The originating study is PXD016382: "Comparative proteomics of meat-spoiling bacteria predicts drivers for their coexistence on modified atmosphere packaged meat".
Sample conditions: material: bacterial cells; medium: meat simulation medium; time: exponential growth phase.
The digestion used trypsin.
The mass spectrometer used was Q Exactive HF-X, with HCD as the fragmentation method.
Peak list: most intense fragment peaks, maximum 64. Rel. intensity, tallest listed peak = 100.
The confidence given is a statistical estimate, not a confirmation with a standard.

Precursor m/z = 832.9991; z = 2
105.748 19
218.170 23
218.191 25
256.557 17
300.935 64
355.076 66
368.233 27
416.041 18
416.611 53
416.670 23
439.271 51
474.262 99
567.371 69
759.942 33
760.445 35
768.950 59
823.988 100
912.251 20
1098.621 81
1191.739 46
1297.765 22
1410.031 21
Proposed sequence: KPAAAKPAASVAKPTEK - 0.90
Chemical formula: C74H129N21O22 | Calculated mass: 1663.9621 Da | Intensity explained: 64% | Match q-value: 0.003 | Taxon: Leuconostoc gasicomitatum | Neutral mass: 1663.984 Da
Annotation:
- b4, 368.233
- b5, 439.271
- y4, 474.262
- b6, 567.371
- b16^2+, 759.942
- y16-NH3^2+, 760.445
- y16^2+, 768.950
- precursor-H2O^2+, 823.988
- y11, 1098.621
- b13, 1191.739
- y13, 1297.765